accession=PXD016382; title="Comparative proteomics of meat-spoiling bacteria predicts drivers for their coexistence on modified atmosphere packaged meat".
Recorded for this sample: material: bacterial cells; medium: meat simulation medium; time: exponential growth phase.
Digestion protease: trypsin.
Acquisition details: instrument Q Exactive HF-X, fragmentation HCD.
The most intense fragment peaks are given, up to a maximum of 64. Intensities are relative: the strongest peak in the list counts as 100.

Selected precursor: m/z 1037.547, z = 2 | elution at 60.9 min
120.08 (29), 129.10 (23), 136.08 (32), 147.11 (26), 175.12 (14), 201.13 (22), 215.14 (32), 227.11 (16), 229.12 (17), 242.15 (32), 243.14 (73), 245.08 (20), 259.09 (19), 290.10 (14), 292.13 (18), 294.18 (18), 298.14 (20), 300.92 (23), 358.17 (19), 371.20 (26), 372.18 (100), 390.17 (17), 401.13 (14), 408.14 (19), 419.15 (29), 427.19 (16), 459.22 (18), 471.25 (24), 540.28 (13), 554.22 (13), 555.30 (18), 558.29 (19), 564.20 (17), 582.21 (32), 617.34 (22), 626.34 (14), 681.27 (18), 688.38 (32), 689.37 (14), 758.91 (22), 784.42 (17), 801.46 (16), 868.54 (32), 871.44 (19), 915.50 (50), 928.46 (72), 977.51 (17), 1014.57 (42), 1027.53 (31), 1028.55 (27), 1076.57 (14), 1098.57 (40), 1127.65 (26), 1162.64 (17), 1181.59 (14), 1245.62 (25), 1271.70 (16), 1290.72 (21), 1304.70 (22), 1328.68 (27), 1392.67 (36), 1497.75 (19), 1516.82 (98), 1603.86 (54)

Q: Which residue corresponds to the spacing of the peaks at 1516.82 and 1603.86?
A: gap=87.04; residue=serine (S); residue mass=87.03

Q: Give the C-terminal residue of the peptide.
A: K = lysine.

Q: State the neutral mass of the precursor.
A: Computed: 2073.079 Da. Method: (m/z − 1.00728) × 2.

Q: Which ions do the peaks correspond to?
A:
147.11: y(1) +K
617.34: y(5)
688.38: y(6) +A
801.46: y(7) +L
915.50: y(8) +N
1014.57: y(9) +V
1127.65: y(10) +L
1290.72: y(11) +Y
1516.82: y(13) +PE
758.91: y(13)++
1603.86: y(14) +S
243.14: b(2) +IE
372.18: b(3) +E
471.25: b(4) +V
558.29: b(5) +S
129.10: y(1)-H2O
540.28: b(5)-H2O
215.14: a(2)
1028.55: parent-H2O++
201.13: int. EV-CO
227.11: int. PE
229.12: int. EV
259.09: int. EE
358.17: int. EEV
390.17: int. PEY
136.08: Y immonium

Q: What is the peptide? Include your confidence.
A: IEEVSPEYLVNLANQVEK
Conf.: fairly confident